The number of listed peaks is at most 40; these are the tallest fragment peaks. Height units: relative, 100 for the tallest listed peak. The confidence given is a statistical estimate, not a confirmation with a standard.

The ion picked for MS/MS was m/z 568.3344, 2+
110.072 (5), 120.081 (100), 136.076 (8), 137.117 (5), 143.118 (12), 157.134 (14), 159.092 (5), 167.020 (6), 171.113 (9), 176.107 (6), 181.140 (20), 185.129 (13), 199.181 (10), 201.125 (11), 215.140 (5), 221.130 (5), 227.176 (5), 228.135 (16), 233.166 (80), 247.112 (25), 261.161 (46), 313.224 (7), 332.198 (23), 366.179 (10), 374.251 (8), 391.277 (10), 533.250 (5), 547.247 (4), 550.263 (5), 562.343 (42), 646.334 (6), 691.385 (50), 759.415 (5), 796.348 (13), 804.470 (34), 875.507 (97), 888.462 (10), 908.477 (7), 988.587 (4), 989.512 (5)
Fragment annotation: F immonium (120.081) | y8 (875.507) | a2 (233.166) | y6 (691.385) | b2 (261.161) | y5 (562.343) | y7 (804.470) | b3 (332.198) | y1 (181.140) | internal LA-CO (157.134) | internal LA (185.129) | y3 (391.277) | y3-NH3 (374.251) | y9 (988.587)
Candidate: FLALEGNPLR(+6.02)
Estimated probability: 99%
Alternatives: none
Modifications: a heavy SILAC label on R10; Calculated monoisotopic mass: 1134.6493 Da; Share of listed intensity explained: 72%; Bond coverage: 7 of 9; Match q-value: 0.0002; Source protein: Leucine-rich repeat-containing protein 40 (LRRC40, Q9H9A6); Taxon: Homo sapiens

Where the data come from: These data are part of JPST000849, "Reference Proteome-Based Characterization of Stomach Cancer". The sample originates from Homo sapiens. Gastric cancer cell lysates mixed with a heavy SILAC-labelled reference proteome, digested, peptides fractionated, and fractions analysed by LC-MS/MS on a Q Exactive. Sample details: strain: SNU-16; material: cells; health: stomach cancer; fraction: fraction 6. Enzyme: trypsin. Tandem mass spectra were obtained on Q Exactive by means of HCD fragmentation.